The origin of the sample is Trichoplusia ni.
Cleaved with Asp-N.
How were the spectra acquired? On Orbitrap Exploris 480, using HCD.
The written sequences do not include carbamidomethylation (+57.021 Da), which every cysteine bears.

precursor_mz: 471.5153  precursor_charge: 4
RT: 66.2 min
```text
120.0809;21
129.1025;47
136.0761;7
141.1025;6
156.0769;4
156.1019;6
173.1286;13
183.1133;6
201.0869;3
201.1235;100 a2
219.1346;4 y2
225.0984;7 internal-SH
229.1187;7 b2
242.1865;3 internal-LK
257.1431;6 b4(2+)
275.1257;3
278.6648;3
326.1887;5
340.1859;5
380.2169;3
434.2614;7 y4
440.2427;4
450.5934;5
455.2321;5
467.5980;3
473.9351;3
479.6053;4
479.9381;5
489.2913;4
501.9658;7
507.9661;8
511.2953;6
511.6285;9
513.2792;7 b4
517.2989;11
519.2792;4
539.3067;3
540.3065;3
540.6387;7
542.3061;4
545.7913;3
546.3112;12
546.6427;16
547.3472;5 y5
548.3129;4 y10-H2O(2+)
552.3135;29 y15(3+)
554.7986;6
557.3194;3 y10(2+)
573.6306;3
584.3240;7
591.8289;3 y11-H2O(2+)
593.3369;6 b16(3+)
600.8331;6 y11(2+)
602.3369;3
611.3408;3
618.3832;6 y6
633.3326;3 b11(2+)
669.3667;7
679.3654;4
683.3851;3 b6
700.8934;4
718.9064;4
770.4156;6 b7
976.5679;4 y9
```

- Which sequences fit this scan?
  DIQRAVSHTEKALKSLS (99%)

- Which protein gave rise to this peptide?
  Zinc finger RNA-binding protein isoform X1 (LOC113503285, A0A7E5WJM6), residues 552 to 568.

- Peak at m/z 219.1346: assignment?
  The ion y2 accounts for m/z 219.1346: the last 2 residues (LS), charge 1+.

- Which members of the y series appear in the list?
  y2, y4, y5, y6, y9, y10, y11 and y15.